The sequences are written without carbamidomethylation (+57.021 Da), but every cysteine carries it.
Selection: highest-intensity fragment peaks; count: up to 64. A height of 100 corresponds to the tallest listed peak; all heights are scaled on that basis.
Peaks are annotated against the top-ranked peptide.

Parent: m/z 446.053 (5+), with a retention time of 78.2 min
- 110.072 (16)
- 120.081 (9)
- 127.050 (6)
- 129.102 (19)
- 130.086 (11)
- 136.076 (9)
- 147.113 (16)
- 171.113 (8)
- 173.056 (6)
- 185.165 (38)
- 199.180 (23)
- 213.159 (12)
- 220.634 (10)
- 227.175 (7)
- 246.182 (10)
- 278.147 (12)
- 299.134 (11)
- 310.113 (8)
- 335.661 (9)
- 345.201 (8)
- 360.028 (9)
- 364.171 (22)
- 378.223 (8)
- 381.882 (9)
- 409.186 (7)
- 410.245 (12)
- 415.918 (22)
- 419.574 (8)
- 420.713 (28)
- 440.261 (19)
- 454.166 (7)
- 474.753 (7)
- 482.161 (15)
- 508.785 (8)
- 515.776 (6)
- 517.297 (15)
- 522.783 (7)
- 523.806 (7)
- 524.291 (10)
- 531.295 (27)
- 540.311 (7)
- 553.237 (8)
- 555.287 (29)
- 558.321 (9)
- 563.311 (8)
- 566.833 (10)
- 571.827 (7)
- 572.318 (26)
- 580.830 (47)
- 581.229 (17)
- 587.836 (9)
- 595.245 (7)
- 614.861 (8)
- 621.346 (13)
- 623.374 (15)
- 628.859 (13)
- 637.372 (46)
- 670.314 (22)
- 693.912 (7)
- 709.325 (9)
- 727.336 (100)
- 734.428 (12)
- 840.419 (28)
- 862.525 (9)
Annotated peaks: 727.336 -> y7, 580.830 -> b10++, 637.372 -> b11++, 185.165 -> a2, 555.287 -> y5, 840.419 -> y8, 420.713 -> y8++, 572.318 -> b10-NH3++, 199.180 -> LL-CO internal, 670.314 -> y6, 364.171 -> y7++, 129.102 -> y1-H2O, 440.261 -> y4, 147.113 -> y1, 110.072 -> imm(H), 628.859 -> b11-NH3++, 621.346 -> b5, 213.159 -> b2, 734.428 -> b6, 278.147 -> y5++, 130.086 -> y1-NH3, 299.134 -> PSN internal, 246.182 -> y2, 220.634 -> y4++, 862.525 -> b7, 335.661 -> y6++, 709.325 -> y7-H2O, 171.113 -> LG internal, 310.113 -> DGH internal, 227.175 -> LL internal, 409.186 -> DGHV internal, 693.912 -> b12++, 571.827 -> b10-H2O++, 523.806 -> b9++, 173.056 -> GD internal
Sequence: IVHRDIKPSNLLLGDDGHVK - 0.99
Modified residues: none; Elemental formula: C98H164N30O29; Intensity explained: 69%; Bonds covered: 14 of 19; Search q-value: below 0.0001; Protein: Calcium/calmodulin-dependent protein kinase kinase 1 (CAMKK1, Q8N5S9); Taxon: Homo sapiens; Measured neutral mass: 2225.229 Da; Order taken from the database: I1-V2, H3-D5, P8-S9, G17-H18

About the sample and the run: The sample derives from Homo sapiens. The sample: material: brain; extract: sarkosyl-insoluble fraction; clinical group: Parkinson's disease; method: label-free LC-MS/MS, Q Exactive Plus. The sample was digested using trypsin. Method used for fragmentation: HCD.